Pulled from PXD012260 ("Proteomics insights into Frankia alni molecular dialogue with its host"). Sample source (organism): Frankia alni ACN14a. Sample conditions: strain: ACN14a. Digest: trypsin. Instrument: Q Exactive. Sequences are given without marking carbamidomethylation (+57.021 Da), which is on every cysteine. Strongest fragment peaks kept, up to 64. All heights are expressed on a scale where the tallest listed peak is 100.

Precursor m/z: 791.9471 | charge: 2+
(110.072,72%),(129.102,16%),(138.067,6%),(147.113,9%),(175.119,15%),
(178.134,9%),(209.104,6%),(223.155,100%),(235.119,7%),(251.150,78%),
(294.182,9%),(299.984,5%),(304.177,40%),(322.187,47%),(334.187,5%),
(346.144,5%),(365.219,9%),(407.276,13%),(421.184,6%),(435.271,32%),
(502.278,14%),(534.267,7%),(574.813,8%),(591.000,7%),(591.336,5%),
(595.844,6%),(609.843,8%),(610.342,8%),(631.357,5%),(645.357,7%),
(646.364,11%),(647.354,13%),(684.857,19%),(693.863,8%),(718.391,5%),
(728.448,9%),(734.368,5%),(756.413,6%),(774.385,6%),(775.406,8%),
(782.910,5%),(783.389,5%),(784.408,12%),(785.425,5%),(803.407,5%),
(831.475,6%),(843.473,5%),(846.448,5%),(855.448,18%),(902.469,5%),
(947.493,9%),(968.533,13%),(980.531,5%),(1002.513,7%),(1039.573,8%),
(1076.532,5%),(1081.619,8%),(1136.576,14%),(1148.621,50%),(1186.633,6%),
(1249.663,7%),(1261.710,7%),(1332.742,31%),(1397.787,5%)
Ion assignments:
110.072 → imm H
129.102 → y(1)-H2O
147.113 → y(1)
209.104 → internal AH
223.155 → a(2)
251.150 → b(2)
294.182 → y(2)
304.177 → b(3)-H2O
322.187 → b(3)
365.219 → y(3)
407.276 → a(4)
421.184 → internal PAHD
435.271 → b(4)
502.278 → y(4)
534.267 → internal PAHDL
574.813 → y(10)²⁺
609.843 → b(11)²⁺
610.342 → b(11)²⁺ 13C
631.357 → y(11)²⁺
645.357 → b(12)²⁺
647.354 → internal PAHDLL
728.448 → y(6)
843.473 → y(7)
855.448 → b(8)
968.533 → b(9)
980.531 → y(8)
1081.619 → b(10)
1148.621 → y(10)
1261.710 → y(11)
1332.742 → y(12)
Plausible peptides:
  HIALPAHDLLHAFK [0.99]
Matched intensity: 73%; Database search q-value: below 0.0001; Protein match: Large ribosomal subunit protein bL25 (rplY, Q0RCD5); Organism: Frankia alni